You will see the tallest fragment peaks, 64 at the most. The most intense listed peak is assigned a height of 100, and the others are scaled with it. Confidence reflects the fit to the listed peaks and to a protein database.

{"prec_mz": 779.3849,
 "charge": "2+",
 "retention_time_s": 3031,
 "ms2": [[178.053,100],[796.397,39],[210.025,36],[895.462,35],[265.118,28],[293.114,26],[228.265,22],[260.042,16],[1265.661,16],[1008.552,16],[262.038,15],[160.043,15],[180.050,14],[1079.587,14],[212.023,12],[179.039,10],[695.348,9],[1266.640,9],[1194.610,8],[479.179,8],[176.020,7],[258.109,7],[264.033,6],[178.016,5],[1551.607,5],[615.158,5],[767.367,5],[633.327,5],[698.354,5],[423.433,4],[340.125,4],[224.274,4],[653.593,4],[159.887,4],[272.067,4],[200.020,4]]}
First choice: YEADALVTYNRDK - confident
Modifications: none; Chemical formula: C68H104N18O24; Precursor mass error: +5.2 ppm; Cleavages seen: 7 of 12; Order not shown by the fragments: Y1-E2, Y9-K13
Annotated peaks: 258.109 is internal-ADA; 265.118 is a2; 293.114 is b2; 479.179 is b4; 633.327 is y11^2; 695.348 is y5; 796.397 is y6; 895.462 is y7; 1008.552 is y8; 1079.587 is y9; 1194.610 is y10; 1265.661 is y11

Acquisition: This sample is of Temnothorax nylanderi origin. Protease: trypsin. Spectra from Q Exactive HF, fragmentation method HCD.